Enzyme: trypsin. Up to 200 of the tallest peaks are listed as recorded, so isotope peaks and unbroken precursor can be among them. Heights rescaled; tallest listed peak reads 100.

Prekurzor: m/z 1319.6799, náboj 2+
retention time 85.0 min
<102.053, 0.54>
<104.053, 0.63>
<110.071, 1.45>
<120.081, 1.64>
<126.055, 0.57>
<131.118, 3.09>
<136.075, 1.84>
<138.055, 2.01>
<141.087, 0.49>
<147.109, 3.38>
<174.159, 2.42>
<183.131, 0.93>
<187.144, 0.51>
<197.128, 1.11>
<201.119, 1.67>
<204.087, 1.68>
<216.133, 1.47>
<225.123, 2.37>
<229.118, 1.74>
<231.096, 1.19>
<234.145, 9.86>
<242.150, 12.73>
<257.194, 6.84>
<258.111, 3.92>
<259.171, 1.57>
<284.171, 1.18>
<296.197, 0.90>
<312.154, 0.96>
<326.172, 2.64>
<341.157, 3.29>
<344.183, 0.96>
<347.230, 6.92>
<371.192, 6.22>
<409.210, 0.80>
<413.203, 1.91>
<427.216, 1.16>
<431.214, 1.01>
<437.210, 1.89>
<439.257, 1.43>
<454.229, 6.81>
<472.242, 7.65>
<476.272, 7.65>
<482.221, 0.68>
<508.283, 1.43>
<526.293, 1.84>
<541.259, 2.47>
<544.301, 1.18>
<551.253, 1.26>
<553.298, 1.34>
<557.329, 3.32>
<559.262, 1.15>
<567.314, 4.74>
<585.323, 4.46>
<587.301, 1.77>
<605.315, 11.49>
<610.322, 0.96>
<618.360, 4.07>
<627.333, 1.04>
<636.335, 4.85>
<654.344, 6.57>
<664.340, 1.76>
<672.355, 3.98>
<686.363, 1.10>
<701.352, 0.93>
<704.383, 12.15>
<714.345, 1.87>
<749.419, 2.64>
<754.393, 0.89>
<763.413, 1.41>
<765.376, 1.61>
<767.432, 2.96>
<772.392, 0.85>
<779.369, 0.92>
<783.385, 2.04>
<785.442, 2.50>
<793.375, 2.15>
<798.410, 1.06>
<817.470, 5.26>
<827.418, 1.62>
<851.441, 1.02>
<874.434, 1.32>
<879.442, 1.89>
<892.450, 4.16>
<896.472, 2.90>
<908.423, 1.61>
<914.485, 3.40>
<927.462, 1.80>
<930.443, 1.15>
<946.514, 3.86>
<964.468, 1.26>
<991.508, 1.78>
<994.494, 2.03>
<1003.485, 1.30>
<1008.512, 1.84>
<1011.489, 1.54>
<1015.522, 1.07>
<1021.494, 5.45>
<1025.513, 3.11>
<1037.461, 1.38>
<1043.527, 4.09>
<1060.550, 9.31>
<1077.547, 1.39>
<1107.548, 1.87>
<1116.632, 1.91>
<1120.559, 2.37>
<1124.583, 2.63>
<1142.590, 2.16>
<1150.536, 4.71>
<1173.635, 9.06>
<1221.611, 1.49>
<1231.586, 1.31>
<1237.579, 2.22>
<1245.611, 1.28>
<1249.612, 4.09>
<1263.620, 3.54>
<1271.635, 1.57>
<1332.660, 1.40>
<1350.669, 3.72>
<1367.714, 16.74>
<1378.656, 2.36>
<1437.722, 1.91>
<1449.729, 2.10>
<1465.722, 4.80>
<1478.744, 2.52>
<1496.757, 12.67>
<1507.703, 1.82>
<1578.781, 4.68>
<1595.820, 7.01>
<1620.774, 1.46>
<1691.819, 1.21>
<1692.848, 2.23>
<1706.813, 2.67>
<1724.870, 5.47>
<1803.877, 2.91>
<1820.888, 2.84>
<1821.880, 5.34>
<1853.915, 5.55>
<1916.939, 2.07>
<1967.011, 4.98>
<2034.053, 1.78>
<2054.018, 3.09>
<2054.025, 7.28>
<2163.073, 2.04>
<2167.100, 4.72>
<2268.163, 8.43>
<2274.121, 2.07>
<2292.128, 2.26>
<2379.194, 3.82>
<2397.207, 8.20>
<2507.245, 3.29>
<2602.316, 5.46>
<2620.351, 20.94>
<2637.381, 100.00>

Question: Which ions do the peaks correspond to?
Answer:
mz,ion
234.15,y2 +SK
347.23,y3 +I
476.27,y4 +E
605.32,y5 +E
704.38,y6 +V
817.47,y7 +I
946.51,y8 +E
1060.55,y9 +N
1173.64,y10 +L
1367.71,y12 +GH
1496.76,y13 +E
1595.82,y14 +V
798.41,y14++
1724.87,y15 +E
1853.92,y16 +E
927.46,y16++
1967.01,y17 +L
2054.03,y18 +S
2167.10,y19 +L
2268.16,y20 +T
2397.21,y21 +E
242.15,b2 +LQ
371.19,b3 +E
472.24,b4 +T
585.32,b5 +L
672.36,b6 +S
785.44,b7 +L
914.49,b8 +E
1043.53,b9 +E
1142.59,b10 +V
1271.64,b11 +E
1465.72,b13 +GH
1578.78,b14 +L
1692.85,b15 +N
1821.88,b16 +E
2034.05,b18 +IV
2163.07,b19 +E
2292.13,b20 +E
216.13,y2-H2O
587.30,y5-H2O
686.36,y6-H2O
1478.74,y13-H2O
2379.19,y21-H2O
2507.25,y22-H2O
225.12,b2-NH3
454.23,b4-H2O
567.31,b5-H2O
654.34,b6-H2O
767.43,b7-H2O
896.47,b8-H2O
1025.51,b9-H2O
1124.58,b10-H2O
1803.88,b16-H2O
1916.94,b17-H2O
1008.51,b18-H2O++
2274.12,b20-H2O
557.33,a5
1437.72,a13
229.12,EV internal
231.10,ET internal
258.11,QE internal
326.17,ETL-H2O internal
344.18,ETL internal
431.21,ETLS internal
110.07,immonium H

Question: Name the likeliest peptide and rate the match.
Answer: LQETLSLEEVEGHLNEIVEEISK, probability 99%

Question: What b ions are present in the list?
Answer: b2, b3, b4, b5, b6, b7, b8, b9, b10, b11, b13, b14, b15, b16, b18, b19 and b20.

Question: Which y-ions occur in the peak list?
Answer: y2, y3, y4, y5, y6, y7, y8, y9, y10, y12, y13, y14, y15, y16, y17, y18, y19, y20 and y21.